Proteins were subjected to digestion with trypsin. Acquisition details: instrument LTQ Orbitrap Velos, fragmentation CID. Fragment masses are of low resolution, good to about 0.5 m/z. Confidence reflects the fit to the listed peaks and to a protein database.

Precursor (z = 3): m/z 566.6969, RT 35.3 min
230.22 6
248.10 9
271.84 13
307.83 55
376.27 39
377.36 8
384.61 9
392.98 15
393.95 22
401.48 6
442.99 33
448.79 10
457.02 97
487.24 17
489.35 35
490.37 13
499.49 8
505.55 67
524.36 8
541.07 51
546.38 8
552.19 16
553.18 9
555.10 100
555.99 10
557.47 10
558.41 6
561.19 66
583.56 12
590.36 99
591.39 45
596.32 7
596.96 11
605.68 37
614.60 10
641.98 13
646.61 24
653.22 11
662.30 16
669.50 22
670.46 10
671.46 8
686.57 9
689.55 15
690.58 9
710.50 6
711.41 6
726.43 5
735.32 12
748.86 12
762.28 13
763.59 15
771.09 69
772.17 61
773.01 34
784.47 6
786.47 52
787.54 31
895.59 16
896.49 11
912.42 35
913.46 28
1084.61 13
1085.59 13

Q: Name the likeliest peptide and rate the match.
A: [TMT6plex]-LRDLGQPVTLK[TMT6plex] 99%

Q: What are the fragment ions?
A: 376.27 y1, 489.35 y2, 590.36 y3, 689.55 y4, 786.47 y5, 393.95 y5 2+, 1084.61 y8, 307.83 b3 2+, 784.47 b5, 392.98 b5 2+, 912.42 b6, 457.02 b6 2+, 505.55 b7 2+, 555.10 b8 2+, 605.68 b9 2+, 662.30 b10 2+, 669.50 y10-H2O 2+, 710.50 b4-NH3, 377.36 y1 M+1, 490.37 y2 M+1, 591.39 y3 M+1, 787.54 y5 M+1

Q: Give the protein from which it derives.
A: Hormone-sensitive lipase (Lipe, P54310), residues 707 to 717.